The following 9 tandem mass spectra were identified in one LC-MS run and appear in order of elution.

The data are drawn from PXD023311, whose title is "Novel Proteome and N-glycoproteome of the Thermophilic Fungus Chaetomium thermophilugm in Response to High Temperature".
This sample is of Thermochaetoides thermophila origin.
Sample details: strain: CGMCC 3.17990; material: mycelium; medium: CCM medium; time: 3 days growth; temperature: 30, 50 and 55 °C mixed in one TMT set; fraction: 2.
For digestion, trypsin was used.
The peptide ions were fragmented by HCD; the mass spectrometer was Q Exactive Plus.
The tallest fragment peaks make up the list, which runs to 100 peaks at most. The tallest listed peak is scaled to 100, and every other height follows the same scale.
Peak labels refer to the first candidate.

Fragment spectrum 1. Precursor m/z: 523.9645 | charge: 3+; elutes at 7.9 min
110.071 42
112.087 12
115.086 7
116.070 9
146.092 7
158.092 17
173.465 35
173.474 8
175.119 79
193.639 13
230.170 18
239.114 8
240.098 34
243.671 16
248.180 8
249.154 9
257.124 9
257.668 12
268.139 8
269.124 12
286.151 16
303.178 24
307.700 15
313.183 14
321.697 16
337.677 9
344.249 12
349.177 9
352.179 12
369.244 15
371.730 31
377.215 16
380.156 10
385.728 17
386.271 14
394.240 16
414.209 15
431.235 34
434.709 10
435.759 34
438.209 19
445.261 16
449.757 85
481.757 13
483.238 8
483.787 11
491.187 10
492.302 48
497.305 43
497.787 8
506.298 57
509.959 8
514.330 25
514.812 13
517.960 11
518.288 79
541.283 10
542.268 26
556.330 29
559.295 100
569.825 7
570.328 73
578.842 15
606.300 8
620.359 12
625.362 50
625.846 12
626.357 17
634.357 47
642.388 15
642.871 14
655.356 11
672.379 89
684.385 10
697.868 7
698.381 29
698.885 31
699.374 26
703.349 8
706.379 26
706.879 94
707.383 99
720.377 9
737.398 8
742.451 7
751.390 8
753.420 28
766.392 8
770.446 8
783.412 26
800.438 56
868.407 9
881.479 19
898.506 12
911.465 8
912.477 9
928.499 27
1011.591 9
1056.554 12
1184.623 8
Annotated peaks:
y1 +R 175.119
y2 +Q 303.178
y3 +Q 431.235
y4 +Q 559.295
y5 +L 672.379
y6 +Q 800.438
y7 +Q 928.499
y8 +Q 1056.554
y9 +Q 1184.623
b1 +[+229.1629]-R 386.271
b1^2 193.639
b2 +Q 514.330
b2^2 257.668
b3 +Q 642.388
b3^2 321.697
b4 +Q 770.446
b4^2 385.728
b5 +Q 898.506
b5^2 449.757
b6 +L 1011.591
b6^2 506.298
b7^2 +Q 570.328
b8^2 +Q 634.357
b9^2 +Q 698.381
y1-17 158.092
y2-17 286.151
y3-17 414.209
y4-18 541.283
y4-17 542.268
y5-17 655.356
y6-17 783.412
y7-17 911.465
b2-17 497.305
b2-17^2 249.154
b3-17 625.362
b3-17^2 313.183
b4-17 753.420
b4-17^2 377.215
b5-17 881.479
b6-17^2 497.787
b8-17^2 625.846
a4 742.451
precursor-18^3 517.960
precursor-17^3 518.288
internal QQ 257.124
immonium R-17 112.087
whole tag 230.170
b9^2 iso1 698.885
y7-17 iso1 912.477
Suggested sequence: [+229.1629]-RQQQQLQQQR
Est. probability: 99%
Also possible: nothing close
Precursor mass error: +1.2 ppm
Matched intensity: 60%

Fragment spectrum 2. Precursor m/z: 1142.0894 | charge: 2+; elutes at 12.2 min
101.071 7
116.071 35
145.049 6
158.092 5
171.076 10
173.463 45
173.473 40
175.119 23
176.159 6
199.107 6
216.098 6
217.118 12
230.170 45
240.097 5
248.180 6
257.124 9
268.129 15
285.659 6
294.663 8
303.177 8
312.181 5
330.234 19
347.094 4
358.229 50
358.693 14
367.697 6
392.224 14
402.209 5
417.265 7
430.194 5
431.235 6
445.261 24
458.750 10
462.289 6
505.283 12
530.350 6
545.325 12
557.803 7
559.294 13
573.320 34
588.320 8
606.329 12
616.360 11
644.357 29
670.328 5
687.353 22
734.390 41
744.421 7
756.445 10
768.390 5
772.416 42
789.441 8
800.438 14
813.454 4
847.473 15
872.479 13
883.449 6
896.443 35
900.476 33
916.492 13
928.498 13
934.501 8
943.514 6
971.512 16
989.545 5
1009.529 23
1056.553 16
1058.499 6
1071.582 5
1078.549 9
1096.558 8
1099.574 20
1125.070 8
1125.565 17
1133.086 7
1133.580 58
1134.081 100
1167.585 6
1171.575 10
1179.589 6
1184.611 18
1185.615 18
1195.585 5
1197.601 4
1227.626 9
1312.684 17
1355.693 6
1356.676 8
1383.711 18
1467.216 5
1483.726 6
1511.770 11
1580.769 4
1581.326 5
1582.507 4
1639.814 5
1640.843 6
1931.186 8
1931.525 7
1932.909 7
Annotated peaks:
y1 +R 175.119
y2 +Q 303.177
y3 +Q 431.235
y4 +Q 559.294
y5 +Q 687.353
y6 +L 800.438
y7 +Q 928.498
y8 +Q 1056.553
y9 +Q 1184.611
y10 +Q 1312.684
y11 +A 1383.711
y12 +Q 1511.770
y13 +Q 1639.814
b1 +[+229.1629]-Q 358.229
b2 +S 445.261
b3 +Q 573.320
b4 +A 644.357
b5 +Q 772.416
b6 +Q 900.476
b7 +A 971.512
b8 +Q 1099.574
b9 +Q 1227.626
b10 +Q 1355.693
y1-17 158.092
y5-17 670.328
y9-17 1167.585
b6-17 883.449
a1 330.234
a2 417.265
a3 545.325
a4 616.360
a5 744.421
a6 872.479
a7 943.514
a8 1071.582
precursor-18^2 1133.086
precursor-17^2 1133.580
internal SQ 216.098
internal QQ 257.124
immonium Q 101.071
whole tag 230.170
precursor-17^2 iso1 1134.081
y9 iso1 1185.615
Suggested sequence: [+229.1629]-QSQAQQAQQQQLQQQQR
Est. probability: 99%
Also possible: nothing close
Precursor mass error: -1.6 ppm
Matched intensity: 56%

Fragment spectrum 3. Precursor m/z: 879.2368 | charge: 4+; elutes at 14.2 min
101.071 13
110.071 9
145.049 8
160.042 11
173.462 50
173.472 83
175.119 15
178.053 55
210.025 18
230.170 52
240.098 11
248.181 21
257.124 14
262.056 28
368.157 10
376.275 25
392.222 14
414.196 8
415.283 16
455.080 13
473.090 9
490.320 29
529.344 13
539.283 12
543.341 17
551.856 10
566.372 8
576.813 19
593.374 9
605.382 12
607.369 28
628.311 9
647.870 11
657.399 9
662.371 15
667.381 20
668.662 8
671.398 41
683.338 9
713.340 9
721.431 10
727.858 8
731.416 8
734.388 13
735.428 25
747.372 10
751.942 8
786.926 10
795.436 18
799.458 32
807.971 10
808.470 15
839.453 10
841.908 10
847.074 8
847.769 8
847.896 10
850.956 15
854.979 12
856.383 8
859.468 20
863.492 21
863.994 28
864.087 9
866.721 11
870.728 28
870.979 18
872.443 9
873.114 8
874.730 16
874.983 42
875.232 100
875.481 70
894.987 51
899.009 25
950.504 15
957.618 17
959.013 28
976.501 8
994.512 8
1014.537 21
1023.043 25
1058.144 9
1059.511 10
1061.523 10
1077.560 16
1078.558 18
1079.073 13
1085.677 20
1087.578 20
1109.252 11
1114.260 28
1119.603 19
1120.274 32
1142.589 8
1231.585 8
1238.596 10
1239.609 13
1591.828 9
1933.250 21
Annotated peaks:
y1 +K[+229.1629] 376.275
y2 +N 490.320
y4 +GD 662.371
y8^2 667.381
y9^2 +Q 731.416
y10^2 +Q 795.436
y11^2 +Q 859.468
y12^2 +A 894.987
y13^2 +Q 959.013
y14^2 +Q 1023.043
y21^3 976.501
b3^2 +[+229.1629]-K[+229.1629]LE 415.283
b4 +Q 957.618
b5 +Q 1085.677
b5^2 543.341
b6^2 +Q 607.369
b7^2 +Q 671.398
b8^2 +Q 735.428
b9^2 +Q 799.458
b10^2 +Q 863.492
b11^2 +A 899.009
y10-17^2 786.926
y11-17^2 850.956
y13-17^2 950.504
y14-17^2 1014.537
y15-17^2 1078.558
y16-17^2 1142.589
b10-17^2 854.979
precursor-18^4 874.730
precursor-17^4 874.983
immonium Q 101.071
whole tag 230.170
b10^2 iso1 863.994
precursor-17^4 iso1 875.232
precursor-17^4 iso2 875.481
Suggested sequence: [+229.1629]-K[+229.1629]LEQQQQQQQAQQQEQGK[+229.1629]GDNK[+229.1629]
Est. probability: 99%
Also possible: nothing close
Precursor mass error: +2.1 ppm
Matched intensity: 49%

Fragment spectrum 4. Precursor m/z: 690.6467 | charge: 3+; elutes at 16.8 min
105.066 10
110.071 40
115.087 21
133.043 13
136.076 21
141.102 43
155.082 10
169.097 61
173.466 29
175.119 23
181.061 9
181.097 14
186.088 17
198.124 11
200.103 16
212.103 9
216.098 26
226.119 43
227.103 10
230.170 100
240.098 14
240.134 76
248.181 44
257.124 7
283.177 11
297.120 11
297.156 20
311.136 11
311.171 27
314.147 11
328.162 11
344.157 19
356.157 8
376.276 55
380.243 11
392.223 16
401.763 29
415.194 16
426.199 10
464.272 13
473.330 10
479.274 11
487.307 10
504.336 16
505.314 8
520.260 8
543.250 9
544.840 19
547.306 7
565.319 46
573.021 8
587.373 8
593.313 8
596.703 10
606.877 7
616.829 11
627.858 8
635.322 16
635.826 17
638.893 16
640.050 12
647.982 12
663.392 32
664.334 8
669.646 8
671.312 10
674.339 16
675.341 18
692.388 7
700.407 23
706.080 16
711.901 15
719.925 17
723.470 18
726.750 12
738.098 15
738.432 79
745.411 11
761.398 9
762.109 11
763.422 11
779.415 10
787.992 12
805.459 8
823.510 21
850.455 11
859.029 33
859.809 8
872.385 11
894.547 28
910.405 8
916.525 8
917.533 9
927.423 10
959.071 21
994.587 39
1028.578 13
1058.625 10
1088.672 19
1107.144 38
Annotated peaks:
y1 +R 175.119
b3 +[+229.1629]-DFT 593.313
b4 +V 692.388
b5 +S 779.415
b6 +A 850.455
y8-64 872.385
b5-18 761.398
a2 464.272
a3 565.319
immonium H 110.071
whole tag 230.170
Suggested sequence: [+229.1629]-DFTVSAM[+15.9949]HGDM[+15.9949]DQAQR
Est. probability: 90%
Also possible: nothing close
Precursor mass error: +1.8 ppm
Matched intensity: 15%

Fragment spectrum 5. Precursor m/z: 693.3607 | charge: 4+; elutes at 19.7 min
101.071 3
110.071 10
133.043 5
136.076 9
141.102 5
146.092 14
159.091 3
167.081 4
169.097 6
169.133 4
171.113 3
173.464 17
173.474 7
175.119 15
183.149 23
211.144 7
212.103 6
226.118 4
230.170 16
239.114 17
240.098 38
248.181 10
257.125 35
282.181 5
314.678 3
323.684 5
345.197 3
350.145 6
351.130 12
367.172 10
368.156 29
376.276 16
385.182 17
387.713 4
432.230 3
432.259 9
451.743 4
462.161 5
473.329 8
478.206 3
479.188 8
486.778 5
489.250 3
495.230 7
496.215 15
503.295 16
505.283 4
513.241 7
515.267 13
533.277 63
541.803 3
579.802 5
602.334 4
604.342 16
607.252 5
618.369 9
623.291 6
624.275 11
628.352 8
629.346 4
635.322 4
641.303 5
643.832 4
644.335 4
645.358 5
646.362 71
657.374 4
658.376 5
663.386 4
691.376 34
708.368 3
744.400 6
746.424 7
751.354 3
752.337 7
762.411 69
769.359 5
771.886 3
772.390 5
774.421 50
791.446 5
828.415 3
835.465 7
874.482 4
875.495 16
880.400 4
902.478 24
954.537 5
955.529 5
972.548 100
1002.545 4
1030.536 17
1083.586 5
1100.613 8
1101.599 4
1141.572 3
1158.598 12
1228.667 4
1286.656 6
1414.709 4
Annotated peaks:
y1 +R 175.119
y4 +GSI 432.259
y5 +A 503.295
y6 +T 604.342
y7 +S 691.376
y8 +A 762.411
y9 +I 875.495
y10 +P 972.548
y10^2 486.778
y11 +Q 1100.613
y12 +Q 1228.667
b1 +[+229.1629]-D 345.197
b2 +S 432.230
b3 +T 533.277
b4 +I 646.362
b5 +Q 774.421
b6 +Q 902.478
b7 +Q 1030.536
b8 +Q 1158.598
b9 +Q 1286.656
b10 +Q 1414.709
y8-18 744.400
y10-18 954.537
y10-17 955.529
y11-17 1083.586
y11-18^2 541.803
b3-18 515.267
b4-18 628.352
b8-17 1141.572
a3 505.283
a4 618.369
a5 746.424
a6 874.482
a7 1002.545
internal PI-28 183.149
internal PI 211.144
internal QP 226.118
internal QQ 257.125
internal PIA 282.181
internal QQQ 385.182
internal QQQQ 513.241
immonium Q 101.071
whole tag 230.170
Suggested sequence: [+229.1629]-DSTIQQQQQQQQQPIASTAGSIR
Est. probability: 99%
Also possible: nothing close
Precursor mass error: -2.6 ppm
Matched intensity: 64%

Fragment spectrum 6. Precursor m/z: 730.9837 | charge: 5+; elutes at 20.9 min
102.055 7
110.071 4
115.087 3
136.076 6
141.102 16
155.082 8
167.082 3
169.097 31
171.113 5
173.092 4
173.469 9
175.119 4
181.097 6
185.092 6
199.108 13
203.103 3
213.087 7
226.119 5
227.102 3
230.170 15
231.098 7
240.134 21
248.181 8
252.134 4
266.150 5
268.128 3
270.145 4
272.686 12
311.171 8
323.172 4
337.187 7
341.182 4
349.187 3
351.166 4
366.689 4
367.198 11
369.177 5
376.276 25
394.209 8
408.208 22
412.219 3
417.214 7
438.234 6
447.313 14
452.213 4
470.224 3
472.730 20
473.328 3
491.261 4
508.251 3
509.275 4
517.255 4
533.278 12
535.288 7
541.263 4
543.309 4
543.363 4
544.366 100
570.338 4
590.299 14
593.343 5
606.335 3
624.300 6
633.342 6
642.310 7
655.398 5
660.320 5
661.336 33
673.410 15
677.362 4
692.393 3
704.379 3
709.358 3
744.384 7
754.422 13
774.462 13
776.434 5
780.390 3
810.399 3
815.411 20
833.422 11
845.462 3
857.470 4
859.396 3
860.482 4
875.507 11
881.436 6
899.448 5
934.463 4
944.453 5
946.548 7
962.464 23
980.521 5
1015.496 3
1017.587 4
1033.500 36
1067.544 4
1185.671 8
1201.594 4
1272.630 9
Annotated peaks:
y1 +K[+229.1629] 376.276
y2 +A 447.313
y3 +P 544.366
y3^2 272.686
y4 +E 673.410
y5 +T 774.462
y6 +T 875.507
y7 +A 946.548
y8 +A 1017.587
y10 +PA 1185.671
y10^2 593.343
y12^2 +PT 692.393
y14^2 +PA 776.434
y16^2 +PA 860.482
b3 +[+229.1629]-STD 533.278
b4 +G 590.299
b5 +A 661.336
b7 +AT 833.422
b8 +E 962.464
b9 +A 1033.500
b11 +PA 1201.594
b12 +A 1272.630
y4-18 655.398
b7-18 815.411
b8-18 944.453
b9-18 1015.496
a5 633.342
internal AP-28 141.102
internal AT-18 155.082
internal AP 169.097
internal PT-28 171.113
internal AT 173.092
internal PT-18 181.097
internal TT-18 185.092
internal PT 199.108
internal TT 203.103
internal TE-18 213.087
internal EP 227.102
internal TE 231.098
internal APA 240.134
internal APT-18 252.134
internal PAP 266.150
internal APT 270.145
internal APAA 311.171
internal PAAP 337.187
internal AAPT 341.182
internal TPAP 367.198
internal EAPA 369.177
internal PAAAT 412.219
internal PAAPT 438.234
internal PTPAAA 509.275
internal PAPAPT 535.288
immonium E 102.055
whole tag 230.170
Suggested sequence: [+229.1629]-STDGAATEAPAAPTSTTATPAPAPTPAAATTEPAK[+229.1629]
Est. probability: 99%
Also possible: nothing close
Precursor mass error: +2.5 ppm
Matched intensity: 72%

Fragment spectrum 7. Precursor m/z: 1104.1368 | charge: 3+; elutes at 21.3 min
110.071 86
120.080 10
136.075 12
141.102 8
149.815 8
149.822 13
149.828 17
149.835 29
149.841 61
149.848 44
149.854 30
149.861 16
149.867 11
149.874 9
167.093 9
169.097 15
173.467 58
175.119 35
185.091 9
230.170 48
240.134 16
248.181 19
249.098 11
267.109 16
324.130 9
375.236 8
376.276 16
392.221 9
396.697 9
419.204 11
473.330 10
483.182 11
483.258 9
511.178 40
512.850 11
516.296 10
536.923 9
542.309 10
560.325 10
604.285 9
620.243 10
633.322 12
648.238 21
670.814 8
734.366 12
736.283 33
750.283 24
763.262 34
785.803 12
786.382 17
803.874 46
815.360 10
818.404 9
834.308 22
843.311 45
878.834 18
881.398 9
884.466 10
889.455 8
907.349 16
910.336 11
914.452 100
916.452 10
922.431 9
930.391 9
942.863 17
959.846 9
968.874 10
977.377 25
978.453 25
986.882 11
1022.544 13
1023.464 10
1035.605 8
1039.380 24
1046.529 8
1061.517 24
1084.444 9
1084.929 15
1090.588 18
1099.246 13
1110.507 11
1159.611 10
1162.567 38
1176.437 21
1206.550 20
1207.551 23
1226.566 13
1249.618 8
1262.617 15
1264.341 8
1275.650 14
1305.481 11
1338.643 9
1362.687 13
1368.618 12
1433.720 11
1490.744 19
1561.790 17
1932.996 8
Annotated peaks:
y1 +R 175.119
y6 734.366
y7 +M[+15.9949] 881.398
y8 +P 978.453
y10 +TF 1226.566
b4 511.178
b5 +H 648.238
b6 +D 763.262
b7 +F 910.336
b8 +E 1039.380
b9 +H 1176.437
b10 +E 1305.481
b12^2 +GH 750.283
b13^2 +A 785.803
b14^2 +D 843.311
b15^2 +A 878.834
b16^2 +G 907.349
b17^2 +A 942.863
y8-64 914.452
y9-64 1061.517
y10-64 1162.567
y11-64 1275.650
y12-64 1362.687
y13-64 1433.720
y14-64 1490.744
y15-64 1561.790
b14-18^2 834.308
b18-18^2 977.377
b20-18^2 1084.444
a4 483.182
a5 620.243
internal HEG 324.130
immonium H 110.071
immonium F 120.080
Suggested sequence: [+42.0106]-SDEHHDFEHEGHADAGASLTFPM[+15.9949]QC[+57.0215]SALR
Est. probability: 99%
Also possible: nothing close
Precursor mass error: +1.4 ppm
Matched intensity: 44%

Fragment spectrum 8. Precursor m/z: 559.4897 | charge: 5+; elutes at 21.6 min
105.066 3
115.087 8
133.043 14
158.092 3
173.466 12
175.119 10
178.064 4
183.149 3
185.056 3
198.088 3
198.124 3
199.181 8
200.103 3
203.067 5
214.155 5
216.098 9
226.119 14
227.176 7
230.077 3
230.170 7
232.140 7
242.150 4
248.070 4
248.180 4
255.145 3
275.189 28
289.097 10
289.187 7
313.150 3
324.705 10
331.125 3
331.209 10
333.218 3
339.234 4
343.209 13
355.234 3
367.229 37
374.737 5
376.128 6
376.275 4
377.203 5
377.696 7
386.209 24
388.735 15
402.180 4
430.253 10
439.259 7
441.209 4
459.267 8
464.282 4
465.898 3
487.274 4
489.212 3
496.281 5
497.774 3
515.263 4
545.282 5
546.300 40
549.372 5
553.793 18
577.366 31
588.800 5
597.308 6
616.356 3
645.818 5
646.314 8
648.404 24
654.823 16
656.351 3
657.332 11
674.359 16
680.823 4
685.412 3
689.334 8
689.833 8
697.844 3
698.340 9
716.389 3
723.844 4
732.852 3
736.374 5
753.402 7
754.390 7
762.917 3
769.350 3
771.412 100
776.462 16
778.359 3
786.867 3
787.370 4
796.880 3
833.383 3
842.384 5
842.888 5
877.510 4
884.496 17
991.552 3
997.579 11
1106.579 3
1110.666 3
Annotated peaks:
y1 +R 175.119
y2 +G 232.140
y3 +V 331.209
y4 +Q 459.267
y5 +S 546.300
y6 +Q 674.359
y7 +P 771.412
y7^2 386.209
y8 +I 884.496
y9 +I 997.579
y10 +I 1110.666
b1 +[+229.1629]-H 367.229
b2 +P 464.282
b3 +I 577.366
b3^2 289.187
b4 +A 648.404
b4^2 324.705
b5 +Q 776.462
b5^2 388.735
b6 +T 877.510
b6^2 439.259
b7 +N 991.552
b7^2 496.281
b8 +D 1106.579
b8^2 553.793
b9^2 +S 597.308
b10^2 +D 654.823
b11^2 +S 698.340
b12^2 +C[+57.0215] 778.359
b13^2 +Q 842.384
y1-17 158.092
y6-18 656.351
y6-17 657.332
y7-18 753.402
y7-17 754.390
y7-18^2 377.203
y7-17^2 377.696
b6-18^2 430.253
b7-18^2 487.274
b8-17^2 545.282
b9-17^2 588.800
b10-18^2 645.818
b10-17^2 646.314
b11-18^2 689.334
b12-18^2 769.350
b13-18^2 833.383
a1 339.234
a3 549.372
internal DS-18 185.056
internal TN-18 198.088
internal PQ-28 198.124
internal II-28 199.181
internal AQ 200.103
internal DS 203.067
internal QI-28 214.155
internal TN 216.098
internal PQ 226.119
internal II 227.176
internal ND 230.077
internal QI 242.150
internal SC[+57.0215] 248.070
internal C[+57.0215]Q 289.097
internal PQS 313.150
internal TND 331.125
internal QII 355.234
internal SC[+57.0215]Q 376.128
internal C[+57.0215]QI 402.180
internal PQSQ 441.209
internal SC[+57.0215]QI 489.212
internal C[+57.0215]QII 515.263
immonium C(cam) 133.043
whole tag 230.170
b11-18^2 iso1 689.833
b13^2 iso1 842.888
Suggested sequence: [+229.1629]-HPIAQTNDSDSC[+57.0215]QIIIPQSQVGR
Est. probability: 99%
Also possible: nothing close
Precursor mass error: +1.5 ppm
Matched intensity: 84%

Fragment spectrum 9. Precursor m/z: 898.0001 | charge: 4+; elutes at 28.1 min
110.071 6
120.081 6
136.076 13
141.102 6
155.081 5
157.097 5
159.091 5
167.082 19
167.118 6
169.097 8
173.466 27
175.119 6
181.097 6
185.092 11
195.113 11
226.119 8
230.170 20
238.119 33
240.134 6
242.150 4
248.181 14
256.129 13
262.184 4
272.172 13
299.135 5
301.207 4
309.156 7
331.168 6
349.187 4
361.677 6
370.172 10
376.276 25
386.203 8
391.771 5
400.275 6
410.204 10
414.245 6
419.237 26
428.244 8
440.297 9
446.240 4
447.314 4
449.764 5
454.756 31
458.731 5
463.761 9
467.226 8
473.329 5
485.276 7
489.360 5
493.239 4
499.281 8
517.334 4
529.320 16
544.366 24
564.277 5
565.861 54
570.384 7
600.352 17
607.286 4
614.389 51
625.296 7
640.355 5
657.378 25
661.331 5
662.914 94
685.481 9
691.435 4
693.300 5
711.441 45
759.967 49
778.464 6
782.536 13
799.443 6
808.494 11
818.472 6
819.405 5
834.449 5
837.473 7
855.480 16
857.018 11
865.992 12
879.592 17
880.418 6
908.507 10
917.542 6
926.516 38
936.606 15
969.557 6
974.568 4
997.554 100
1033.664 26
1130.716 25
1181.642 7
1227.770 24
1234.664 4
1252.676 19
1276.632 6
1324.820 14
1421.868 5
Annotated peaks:
y1 +K[+229.1629] 376.276
y2 +L 489.360
y4 +PV 685.481
y5 +P 782.536
y5^2 391.771
y6 +P 879.592
y6^2 440.297
y7 +G 936.606
y8 +P 1033.664
y8^2 517.334
y9 +P 1130.716
y9^2 565.861
y10 +P 1227.770
y10^2 614.389
y11 +P 1324.820
y11^2 662.914
y12 +P 1421.868
y12^2 711.441
y13^2 +P 759.967
y14^2 +P 808.494
y15^2 +P 857.018
b1 +[+229.1629]-A 301.207
b2 +V 400.275
b3 +E 529.320
b4 +A 600.352
b5 +G 657.378
b7 +PT 855.480
b8 +A 926.516
b9 +A 997.554
b11 +PS 1181.642
b12 +A 1252.676
b7-18 837.473
b8-18 908.507
b12-18 1234.664
a9 969.557
internal AP-28 141.102
internal GP 155.081
internal PS-28 157.097
internal PS-18 167.082
internal PP-28 167.118
internal AP 169.097
internal PS 185.092
internal PP 195.113
internal AGP 226.119
internal GPT-18 238.119
internal AAP 240.134
internal GPT 256.129
internal PSGG 299.135
internal PPPG 349.187
internal PSGGA 370.172
internal PPPPG 446.240
internal PSGGAP 467.226
whole tag 230.170
Suggested sequence: [+229.1629]-AVEAGPTAAPSAPSAPSGGAPPPPPPPPGPPPVLK[+229.1629]
Est. probability: 99%
Also possible: nothing close
Precursor mass error: -1.2 ppm
Matched intensity: 72%